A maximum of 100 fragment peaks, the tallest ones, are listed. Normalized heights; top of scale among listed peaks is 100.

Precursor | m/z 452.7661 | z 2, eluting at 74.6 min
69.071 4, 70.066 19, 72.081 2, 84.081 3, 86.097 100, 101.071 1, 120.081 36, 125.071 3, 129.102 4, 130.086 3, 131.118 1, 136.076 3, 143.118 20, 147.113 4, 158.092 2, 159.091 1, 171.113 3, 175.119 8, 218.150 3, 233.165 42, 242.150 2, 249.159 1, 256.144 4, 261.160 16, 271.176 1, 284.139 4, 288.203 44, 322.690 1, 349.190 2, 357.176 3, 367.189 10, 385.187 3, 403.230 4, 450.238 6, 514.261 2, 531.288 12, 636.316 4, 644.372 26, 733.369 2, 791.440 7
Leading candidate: IFLQDIR - confident
Modified residues: none
Elemental formula: C42H69N11O11
Calculated mass: 903.5178 Da
Precursor mass error: -0.2 ppm
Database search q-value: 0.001
From protein: Ferritin (LOC127351862, A0A8C4I394)
Residues: 78-84
Neutral mass: 903.518 Da
Order taken from the database: none
Annotated peaks: 86.097 = imm. L/I; 101.071 = imm. Q; 120.081 = imm. F; 158.092 = y(1)-NH3; 175.119 = y(1); 233.165 = a(2); 242.150 = internal LQ; 261.160 = b(2); 271.176 = y(2)-NH3; 288.203 = y(2); 322.690 = y(5)(2+); 357.176 = internal LQD; 403.230 = y(3); 514.261 = y(4)-NH3; 531.288 = y(4); 644.372 = y(5); 791.440 = y(6)

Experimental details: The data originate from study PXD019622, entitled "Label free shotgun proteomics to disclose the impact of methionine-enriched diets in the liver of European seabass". The sample analysed here came from Dicentrarchus labrax. Sample conditions: material: liver; time: 85 days of feeding. Proteins were digested with trypsin. The experiment used Q Exactive as its mass spectrometer.